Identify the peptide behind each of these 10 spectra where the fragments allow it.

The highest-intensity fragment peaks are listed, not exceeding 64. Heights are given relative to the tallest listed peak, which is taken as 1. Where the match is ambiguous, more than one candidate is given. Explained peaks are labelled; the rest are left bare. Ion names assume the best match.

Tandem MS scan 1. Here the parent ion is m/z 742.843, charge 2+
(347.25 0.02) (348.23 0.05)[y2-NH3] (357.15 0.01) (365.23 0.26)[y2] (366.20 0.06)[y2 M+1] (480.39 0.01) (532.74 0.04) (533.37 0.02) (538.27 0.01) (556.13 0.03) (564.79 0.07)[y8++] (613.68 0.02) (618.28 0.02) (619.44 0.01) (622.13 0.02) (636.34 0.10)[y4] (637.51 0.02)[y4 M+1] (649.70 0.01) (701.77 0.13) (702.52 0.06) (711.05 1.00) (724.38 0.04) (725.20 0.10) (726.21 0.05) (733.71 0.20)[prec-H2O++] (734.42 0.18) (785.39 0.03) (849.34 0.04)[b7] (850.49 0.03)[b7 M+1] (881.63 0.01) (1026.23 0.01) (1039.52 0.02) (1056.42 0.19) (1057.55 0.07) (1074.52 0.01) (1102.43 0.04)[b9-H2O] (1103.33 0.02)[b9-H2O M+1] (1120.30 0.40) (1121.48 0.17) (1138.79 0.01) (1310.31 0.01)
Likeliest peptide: KLDEM[Oxidation]TDRDW[Trp->Kynurenin]R
Probability: 0.90
Not ruled out: nothing close
Modified residues: oxidation on M5 and oxidation to kynurenine on W10
Matched intensity: 24%
Bonds covered: 3 of 10
Protein match: Probable ATP-dependent RNA helicase DDX23 (DDX23, Q9BUQ8)

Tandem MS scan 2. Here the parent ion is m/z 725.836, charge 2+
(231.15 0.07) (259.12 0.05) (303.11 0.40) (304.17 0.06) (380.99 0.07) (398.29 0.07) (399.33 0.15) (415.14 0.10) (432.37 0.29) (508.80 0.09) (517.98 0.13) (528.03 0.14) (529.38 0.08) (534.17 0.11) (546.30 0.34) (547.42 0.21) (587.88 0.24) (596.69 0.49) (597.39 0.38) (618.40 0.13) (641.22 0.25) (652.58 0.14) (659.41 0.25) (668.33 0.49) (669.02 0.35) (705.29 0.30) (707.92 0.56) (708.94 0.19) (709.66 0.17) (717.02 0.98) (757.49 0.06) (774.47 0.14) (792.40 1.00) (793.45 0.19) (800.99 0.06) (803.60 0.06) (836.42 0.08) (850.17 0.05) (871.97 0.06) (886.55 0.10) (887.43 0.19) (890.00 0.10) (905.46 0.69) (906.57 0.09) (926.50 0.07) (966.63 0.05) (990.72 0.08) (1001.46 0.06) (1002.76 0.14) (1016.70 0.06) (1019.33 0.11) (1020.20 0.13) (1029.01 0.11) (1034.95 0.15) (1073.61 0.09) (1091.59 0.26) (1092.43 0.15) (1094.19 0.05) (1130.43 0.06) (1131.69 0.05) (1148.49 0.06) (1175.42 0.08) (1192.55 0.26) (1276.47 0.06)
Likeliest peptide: no peptide assigned

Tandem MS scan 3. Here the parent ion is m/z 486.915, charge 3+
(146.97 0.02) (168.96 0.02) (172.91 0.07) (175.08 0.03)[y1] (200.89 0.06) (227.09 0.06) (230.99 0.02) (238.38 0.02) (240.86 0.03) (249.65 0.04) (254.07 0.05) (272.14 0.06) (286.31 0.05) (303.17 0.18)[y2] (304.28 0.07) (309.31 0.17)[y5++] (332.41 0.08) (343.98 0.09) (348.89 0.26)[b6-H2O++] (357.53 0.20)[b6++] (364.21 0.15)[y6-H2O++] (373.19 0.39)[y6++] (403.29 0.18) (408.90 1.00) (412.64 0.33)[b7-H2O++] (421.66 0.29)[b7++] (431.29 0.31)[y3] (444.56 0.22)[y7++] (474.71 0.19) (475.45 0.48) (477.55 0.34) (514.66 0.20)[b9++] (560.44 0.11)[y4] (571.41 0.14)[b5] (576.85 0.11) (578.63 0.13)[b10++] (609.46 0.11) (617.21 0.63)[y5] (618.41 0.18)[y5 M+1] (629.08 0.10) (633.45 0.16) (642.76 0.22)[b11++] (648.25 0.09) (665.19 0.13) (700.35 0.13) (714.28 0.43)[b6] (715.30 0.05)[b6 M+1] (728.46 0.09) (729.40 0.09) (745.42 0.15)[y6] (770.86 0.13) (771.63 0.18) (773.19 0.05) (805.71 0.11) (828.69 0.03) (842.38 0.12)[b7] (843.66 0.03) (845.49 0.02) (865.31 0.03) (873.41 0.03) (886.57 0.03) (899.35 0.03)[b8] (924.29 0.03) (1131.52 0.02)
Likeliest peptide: LRAETE[Methyl]QGEQQR
Probability: 0.80
Not ruled out: LRAE[Methyl]TEQGEQQR - 0.05
These differ only in where the modification sits.
Protein match: Plectin (PLEC, Q15149)

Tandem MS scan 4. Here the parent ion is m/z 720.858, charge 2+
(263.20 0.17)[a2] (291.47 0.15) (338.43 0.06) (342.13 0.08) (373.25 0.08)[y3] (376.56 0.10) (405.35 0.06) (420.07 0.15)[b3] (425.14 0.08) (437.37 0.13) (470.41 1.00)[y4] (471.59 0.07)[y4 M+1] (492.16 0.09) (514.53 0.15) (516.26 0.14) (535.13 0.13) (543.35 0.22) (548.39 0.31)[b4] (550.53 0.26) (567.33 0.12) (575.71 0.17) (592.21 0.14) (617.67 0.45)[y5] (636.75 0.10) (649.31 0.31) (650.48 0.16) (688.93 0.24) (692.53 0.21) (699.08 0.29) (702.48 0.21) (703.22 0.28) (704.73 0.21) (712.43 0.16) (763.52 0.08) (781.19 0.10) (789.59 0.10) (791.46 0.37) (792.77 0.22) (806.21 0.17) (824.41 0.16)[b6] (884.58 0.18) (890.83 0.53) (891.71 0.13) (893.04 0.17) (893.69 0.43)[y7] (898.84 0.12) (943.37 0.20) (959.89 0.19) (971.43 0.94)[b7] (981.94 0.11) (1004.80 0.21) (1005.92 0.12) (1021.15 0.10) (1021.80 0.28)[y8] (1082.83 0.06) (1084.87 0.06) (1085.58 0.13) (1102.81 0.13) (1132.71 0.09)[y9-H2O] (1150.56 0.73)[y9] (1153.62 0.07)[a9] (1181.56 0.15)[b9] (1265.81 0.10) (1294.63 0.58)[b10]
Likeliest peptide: [Delta:H(2)C(2)]-TYEQM[Oxidation]EFPLLK
Probability: 0.85
Not ruled out: nothing close
Modified residues: an acetaldehyde adduct on the N-terminus and oxidation on M5
Matched intensity: 42%
Bonds covered: 8 of 10
Protein match: Activity-dependent neuroprotector homeobox protein (ADNP, Q9H2P0)

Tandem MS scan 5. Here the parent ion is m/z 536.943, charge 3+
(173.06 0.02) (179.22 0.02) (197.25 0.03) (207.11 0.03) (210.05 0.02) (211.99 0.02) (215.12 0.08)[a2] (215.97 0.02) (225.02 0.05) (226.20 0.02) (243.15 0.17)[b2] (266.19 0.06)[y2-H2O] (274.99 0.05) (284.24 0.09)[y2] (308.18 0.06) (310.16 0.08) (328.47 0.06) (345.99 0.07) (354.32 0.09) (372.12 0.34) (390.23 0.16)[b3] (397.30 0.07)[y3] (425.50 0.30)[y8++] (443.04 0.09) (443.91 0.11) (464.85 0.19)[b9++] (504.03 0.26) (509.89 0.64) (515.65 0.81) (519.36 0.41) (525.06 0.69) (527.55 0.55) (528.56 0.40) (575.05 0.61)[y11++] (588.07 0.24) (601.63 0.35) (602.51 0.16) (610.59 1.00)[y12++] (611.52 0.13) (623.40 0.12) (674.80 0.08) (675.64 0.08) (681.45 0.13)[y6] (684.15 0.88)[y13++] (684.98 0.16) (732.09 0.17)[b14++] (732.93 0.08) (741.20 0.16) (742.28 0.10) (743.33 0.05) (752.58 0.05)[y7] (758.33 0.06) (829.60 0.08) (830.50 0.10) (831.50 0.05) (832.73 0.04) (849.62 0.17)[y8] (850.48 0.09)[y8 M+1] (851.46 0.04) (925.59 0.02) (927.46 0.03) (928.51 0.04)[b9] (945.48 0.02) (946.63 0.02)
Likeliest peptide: [Delta:H(2)C(2)]-ESM[Oxidation]AGNKPANAVLHK
Probability: 0.80
Not ruled out: nothing close

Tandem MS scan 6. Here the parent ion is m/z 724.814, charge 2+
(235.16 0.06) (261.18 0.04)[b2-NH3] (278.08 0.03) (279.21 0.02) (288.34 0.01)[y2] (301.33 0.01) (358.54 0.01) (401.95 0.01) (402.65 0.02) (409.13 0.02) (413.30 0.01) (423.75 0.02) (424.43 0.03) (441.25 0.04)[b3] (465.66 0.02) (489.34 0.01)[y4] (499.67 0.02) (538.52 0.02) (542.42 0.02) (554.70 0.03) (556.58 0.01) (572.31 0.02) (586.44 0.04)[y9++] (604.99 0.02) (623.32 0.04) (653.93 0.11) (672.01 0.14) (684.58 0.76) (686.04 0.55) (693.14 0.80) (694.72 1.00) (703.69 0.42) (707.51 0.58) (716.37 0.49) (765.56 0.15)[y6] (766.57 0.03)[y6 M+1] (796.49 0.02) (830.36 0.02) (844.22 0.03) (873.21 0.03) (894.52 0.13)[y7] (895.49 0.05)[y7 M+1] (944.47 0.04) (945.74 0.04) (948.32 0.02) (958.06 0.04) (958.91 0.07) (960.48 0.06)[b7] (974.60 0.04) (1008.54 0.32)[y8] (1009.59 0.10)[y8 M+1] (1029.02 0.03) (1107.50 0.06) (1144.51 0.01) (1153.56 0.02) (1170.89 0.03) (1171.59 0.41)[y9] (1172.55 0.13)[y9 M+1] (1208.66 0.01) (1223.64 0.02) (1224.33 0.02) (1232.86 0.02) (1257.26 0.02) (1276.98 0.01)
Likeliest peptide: [Delta:H(2)C(2)]-NHYNEEM[Oxidation]SNLR
Probability: 0.85
Not ruled out: nothing close
Modified residues: an acetaldehyde adduct on the N-terminus and oxidation on M7
Matched intensity: 21%
Bonds covered: 6 of 10
Protein match: Desmoplakin (DSP, P15924)

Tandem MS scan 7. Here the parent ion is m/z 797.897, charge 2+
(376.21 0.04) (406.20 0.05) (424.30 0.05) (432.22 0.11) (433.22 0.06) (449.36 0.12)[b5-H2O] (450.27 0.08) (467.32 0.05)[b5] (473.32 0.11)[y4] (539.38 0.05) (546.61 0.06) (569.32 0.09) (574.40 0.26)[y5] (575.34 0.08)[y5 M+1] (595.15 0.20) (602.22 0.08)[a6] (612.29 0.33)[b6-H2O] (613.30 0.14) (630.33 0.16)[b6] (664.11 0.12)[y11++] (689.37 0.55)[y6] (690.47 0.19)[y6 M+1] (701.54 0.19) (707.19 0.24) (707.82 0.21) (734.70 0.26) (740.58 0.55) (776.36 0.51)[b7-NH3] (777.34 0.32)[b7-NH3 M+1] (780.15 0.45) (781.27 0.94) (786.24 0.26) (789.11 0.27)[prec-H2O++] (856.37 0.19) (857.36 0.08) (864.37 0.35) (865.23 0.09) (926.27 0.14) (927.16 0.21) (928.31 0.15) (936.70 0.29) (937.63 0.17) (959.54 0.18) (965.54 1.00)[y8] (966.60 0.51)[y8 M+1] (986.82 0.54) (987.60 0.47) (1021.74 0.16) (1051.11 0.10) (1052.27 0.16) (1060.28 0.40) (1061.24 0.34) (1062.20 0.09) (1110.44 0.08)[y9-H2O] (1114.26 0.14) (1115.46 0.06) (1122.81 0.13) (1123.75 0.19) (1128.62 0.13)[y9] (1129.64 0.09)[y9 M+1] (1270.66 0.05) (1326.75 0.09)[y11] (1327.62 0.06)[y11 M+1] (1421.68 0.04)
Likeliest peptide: [Delta:H(2)C(2)]-QGGPTYYIDTNALR
Probability: 0.40
Not ruled out: nothing close

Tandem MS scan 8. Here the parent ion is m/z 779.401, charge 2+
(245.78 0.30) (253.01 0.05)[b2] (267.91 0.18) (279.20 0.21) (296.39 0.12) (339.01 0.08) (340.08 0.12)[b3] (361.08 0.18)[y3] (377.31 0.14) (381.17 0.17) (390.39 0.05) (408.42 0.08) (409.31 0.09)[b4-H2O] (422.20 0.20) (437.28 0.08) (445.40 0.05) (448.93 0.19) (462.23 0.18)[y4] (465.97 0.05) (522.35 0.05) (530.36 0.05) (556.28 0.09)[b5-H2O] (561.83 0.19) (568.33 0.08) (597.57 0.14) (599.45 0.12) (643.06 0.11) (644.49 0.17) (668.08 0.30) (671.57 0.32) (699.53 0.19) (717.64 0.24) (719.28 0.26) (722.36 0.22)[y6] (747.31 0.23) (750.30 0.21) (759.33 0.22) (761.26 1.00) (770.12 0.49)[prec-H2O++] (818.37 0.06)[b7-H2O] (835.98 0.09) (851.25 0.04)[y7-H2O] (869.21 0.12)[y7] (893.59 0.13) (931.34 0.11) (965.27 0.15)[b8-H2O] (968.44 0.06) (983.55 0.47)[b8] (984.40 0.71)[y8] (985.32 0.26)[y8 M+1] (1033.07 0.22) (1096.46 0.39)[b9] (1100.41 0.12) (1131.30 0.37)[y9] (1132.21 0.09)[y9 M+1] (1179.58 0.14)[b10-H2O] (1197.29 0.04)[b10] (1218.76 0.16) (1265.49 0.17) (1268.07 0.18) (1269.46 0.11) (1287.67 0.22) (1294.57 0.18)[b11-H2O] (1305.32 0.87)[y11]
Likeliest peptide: [Delta:H(2)C(2)]-LLSSFDFFLTDAR
Probability: 0.80
Not ruled out: nothing close

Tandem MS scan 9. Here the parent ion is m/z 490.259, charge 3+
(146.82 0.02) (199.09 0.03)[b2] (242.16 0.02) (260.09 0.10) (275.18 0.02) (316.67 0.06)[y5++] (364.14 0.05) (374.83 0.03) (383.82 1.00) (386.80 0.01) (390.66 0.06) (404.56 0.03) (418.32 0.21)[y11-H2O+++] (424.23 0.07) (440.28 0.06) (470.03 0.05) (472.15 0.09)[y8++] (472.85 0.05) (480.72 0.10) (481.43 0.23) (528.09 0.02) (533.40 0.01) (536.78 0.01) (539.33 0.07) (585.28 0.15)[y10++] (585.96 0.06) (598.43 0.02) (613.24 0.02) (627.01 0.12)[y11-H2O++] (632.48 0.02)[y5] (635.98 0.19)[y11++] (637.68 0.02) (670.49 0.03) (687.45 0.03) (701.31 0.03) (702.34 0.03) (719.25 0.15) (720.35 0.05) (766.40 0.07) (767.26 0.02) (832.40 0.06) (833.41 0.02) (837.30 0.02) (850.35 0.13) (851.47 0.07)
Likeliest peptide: TPTPEPAE[Methyl]VETRK
Probability: 0.70
Not ruled out: TPTPE[Methyl]PAEVETRK - 0.15
These differ only in where the modification sits.
Protein match: Nuclear receptor-binding protein (NRBP1, Q9UHY1)

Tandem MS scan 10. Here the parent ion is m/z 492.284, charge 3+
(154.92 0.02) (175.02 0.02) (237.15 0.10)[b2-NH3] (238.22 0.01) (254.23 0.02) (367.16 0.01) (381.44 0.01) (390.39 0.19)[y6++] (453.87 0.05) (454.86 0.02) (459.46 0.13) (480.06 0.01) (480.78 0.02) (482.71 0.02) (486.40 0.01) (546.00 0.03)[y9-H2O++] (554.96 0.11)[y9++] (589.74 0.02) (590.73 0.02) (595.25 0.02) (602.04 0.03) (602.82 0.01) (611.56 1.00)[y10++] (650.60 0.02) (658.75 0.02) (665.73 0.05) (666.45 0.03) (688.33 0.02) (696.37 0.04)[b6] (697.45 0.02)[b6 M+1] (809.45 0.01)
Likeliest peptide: [Delta:H(2)C(2)]-VKLEAEIATYRR
Probability: 0.85
Not ruled out: nothing close
Modified residues: an acetaldehyde adduct on the N-terminus
Matched intensity: 71%
Bonds covered: 3 of 11
Protein match: Keratin, type I cytoskeletal 18 (KRT18, P05783)

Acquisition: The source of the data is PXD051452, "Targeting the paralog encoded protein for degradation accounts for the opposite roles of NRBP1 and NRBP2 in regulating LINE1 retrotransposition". The sample originates from Homo sapiens. Protease for the digest: trypsin. MS2 resolution: low (0.5 m/z tolerance).